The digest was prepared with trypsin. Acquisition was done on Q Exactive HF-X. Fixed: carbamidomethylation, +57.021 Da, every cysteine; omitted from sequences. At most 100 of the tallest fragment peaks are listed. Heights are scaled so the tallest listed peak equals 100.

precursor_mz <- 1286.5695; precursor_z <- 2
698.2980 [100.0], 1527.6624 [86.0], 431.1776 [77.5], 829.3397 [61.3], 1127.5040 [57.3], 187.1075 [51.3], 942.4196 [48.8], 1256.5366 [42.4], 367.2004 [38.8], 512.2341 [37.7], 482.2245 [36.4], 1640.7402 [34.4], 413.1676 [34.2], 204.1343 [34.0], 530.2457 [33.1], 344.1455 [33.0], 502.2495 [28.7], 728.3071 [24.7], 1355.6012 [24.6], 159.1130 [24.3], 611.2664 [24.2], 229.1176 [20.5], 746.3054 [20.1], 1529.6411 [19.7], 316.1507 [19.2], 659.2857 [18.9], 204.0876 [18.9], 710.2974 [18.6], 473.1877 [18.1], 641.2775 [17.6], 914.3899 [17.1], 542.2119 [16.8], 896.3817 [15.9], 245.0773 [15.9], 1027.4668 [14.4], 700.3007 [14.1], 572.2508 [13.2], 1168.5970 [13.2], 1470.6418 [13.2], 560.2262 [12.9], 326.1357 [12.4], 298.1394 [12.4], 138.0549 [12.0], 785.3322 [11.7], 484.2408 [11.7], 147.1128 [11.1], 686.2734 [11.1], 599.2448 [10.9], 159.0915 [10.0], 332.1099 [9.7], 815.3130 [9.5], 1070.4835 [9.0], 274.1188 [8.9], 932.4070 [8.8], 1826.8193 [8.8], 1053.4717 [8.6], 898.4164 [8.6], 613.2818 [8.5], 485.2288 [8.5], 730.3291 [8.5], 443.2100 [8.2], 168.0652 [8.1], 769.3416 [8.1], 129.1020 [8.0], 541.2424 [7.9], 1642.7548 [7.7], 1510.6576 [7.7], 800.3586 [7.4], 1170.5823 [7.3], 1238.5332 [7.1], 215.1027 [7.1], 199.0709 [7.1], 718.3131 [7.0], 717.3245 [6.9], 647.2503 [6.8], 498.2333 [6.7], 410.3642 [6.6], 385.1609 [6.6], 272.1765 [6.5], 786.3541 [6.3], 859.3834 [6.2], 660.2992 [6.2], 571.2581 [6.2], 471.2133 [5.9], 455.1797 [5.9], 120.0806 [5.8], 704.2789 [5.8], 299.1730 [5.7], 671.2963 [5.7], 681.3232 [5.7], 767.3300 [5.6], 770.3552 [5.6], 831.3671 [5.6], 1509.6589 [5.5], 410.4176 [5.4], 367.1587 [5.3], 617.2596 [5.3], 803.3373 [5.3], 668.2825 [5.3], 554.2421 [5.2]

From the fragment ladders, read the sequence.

From precursor m/z 1286.5695 and charge 2+, the neutral mass comes to 2571.124 Da.

y fragments, read from the C-terminus, starting with one water and one proton (19.018):
y1 147.1128: +128.0950 = K
y2 204.1343: +57.0215 = G
y3 367.2004: +163.0661 = Y
y4 482.2245: +115.0241 = D
y5 611.2664: +129.0419 = E
y6 698.2980: +87.0316 = S
y7 829.3397: +131.0417 = M
y8 942.4196: +113.0799 = L/I
y9 1070.4835: +128.0639 = Q
y10 1127.5040: +57.0205 = G
y11 1256.5366: +129.0326 = E
y13 1470.6418: +214.1052 = a mass that would fit D + V
y14 1527.6624: +57.0206 = G
y15 1640.7402: +113.0778 = L/I
y16 1826.8193: +186.0791 = W
Going from the last y ion to the whole peptide (MH+): 745.31 = an unread stretch

b ions in order from the N-terminus, measured from a proton (1.007):
b2 187.1075: +186.1002 = a mass that would fit S + V
b3 316.1507: +129.0432 = E
b4 431.1776: +115.0269 = D
b5 530.2457: +99.0681 = V
b6 659.2857: +129.0400 = E
b8 932.4070: +273.1213 = a mass that would fit C(+57.02) + L/I, or S + W

Between the cleavages of b 659.2857 and y 1826.8193, by the precursor mass: 87.03 = S

So far the sequence reads [186.1002]EDVESWLG[214.1052]EGQLMSEDYGK, with masses in place of the unread parts. L = Leu or Ile.

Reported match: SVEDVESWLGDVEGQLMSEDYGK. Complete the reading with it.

SV accounts for the 186.1002 gap (calc. 186.100).
DV accounts for the 214.1052 gap (calc. 214.095).
Whole peptide: calculated 2571.132 Da, measured 2571.124.

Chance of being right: 99%
Peak assignments:
y1-H2O	129.1020
y1	147.1128
immonium W	159.0915
a2	159.1130
b2	187.1075
y2	204.1343
int(DV)	215.1027
int(VE)	229.1176
int(ED)	245.0773
int(SW)	274.1188
b3-H2O	298.1394
int(GQL)	299.1730
b3	316.1507
int(VED-H2O)	326.1357
int(SED)	332.1099
int(VED)	344.1455
y3	367.2004
b4-H2O	413.1676
b4	431.1776
int(VEDV)	443.2100
int(EDVE)	473.1877
y4	482.2245
a5	502.2495
b5-H2O	512.2341
b5	530.2457
y5	611.2664
b6-H2O	641.2775
b6	659.2857
y6	698.2980
b7-H2O	728.3071
y7	829.3397
b8-H2O	914.3899
b8	932.4070
y8	942.4196
b9-H2O	1027.4668
y9	1070.4835
y10	1127.5040
y11-H2O	1238.5332
y11	1256.5366
y13	1470.6418
y14-H2O	1509.6589
y14-H2O M+1	1510.6576
y14	1527.6624
y15	1640.7402
y16	1826.8193